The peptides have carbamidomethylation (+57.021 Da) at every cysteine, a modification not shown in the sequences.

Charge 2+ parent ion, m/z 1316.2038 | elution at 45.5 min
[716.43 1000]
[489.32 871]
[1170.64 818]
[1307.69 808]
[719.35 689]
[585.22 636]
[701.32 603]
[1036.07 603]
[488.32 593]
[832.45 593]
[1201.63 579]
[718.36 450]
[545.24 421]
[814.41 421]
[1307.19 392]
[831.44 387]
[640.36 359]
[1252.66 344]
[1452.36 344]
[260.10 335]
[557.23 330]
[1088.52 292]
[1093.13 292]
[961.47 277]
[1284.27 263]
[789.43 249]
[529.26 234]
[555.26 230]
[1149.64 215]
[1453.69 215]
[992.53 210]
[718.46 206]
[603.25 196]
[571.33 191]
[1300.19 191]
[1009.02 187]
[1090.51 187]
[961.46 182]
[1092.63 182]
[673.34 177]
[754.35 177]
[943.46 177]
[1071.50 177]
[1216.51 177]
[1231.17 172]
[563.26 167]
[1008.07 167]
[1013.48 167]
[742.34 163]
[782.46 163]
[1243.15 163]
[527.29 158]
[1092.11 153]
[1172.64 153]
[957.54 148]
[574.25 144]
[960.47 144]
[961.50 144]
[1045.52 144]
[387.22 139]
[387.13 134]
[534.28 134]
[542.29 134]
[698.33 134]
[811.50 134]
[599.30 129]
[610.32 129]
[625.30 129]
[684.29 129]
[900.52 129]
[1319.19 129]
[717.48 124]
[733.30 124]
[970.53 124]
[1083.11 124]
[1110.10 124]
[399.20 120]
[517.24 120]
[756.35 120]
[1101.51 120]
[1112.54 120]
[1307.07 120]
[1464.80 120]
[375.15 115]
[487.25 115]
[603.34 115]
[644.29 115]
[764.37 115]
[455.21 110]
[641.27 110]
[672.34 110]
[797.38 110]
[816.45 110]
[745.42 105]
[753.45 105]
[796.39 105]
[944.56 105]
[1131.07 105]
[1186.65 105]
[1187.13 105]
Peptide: GNYNLGVLEQIIFPEIDIDKVNK
Confidence: confident, 99%
Runners-up: none in contention
Mods: none; Precursor mass error: -1.0 ppm; Intensity explained: 34%; Bonds covered: 11 of 22; Precursor neutral mass: 2630.393 Da; Stretches of unproven order: G1-N4, L5-V7, I12-F13, P14-D17, K20-N22
Marked peaks:
- internal IFPE, 487.25
- y4, 488.32
- b5-NH3, 545.24
- y5, 603.34
- b7-NH3, 701.32
- y6, 716.43
- b7, 718.36
- b8-NH3, 814.41
- b8, 831.44
- b9-NH3, 943.46
- y16 2+, 957.54
- b9, 960.47
- b10-NH3, 1071.50
- y19-H2O 2+, 1083.11
- b10, 1088.52
- y19 2+, 1092.11
- y10, 1170.64
- b11, 1201.63
- b22 2+, 1243.15
- parent-H2O 2+, 1307.19
- parent-NH3 2+, 1307.69

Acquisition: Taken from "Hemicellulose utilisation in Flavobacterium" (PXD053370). Taxonomy: Flavobacterium sp. F52. Cultures harvested at mid-late growth, lysed by boiling in LDS buffer, single SDS-PAGE gel band excised, reduced/alkylated, trypsin digested; nanoLC-ESI-MS/MS on Orbitrap Fusion, 60 min gradient, 25 cm column; MaxQuant LFQ. Experimental condition: strain: DSM2064 (UW101); material: whole cells; medium: minimal A medium with xyloglucan. Enzymatic digestion was performed using trypsin. Tandem mass spectra were obtained on Orbitrap Fusion.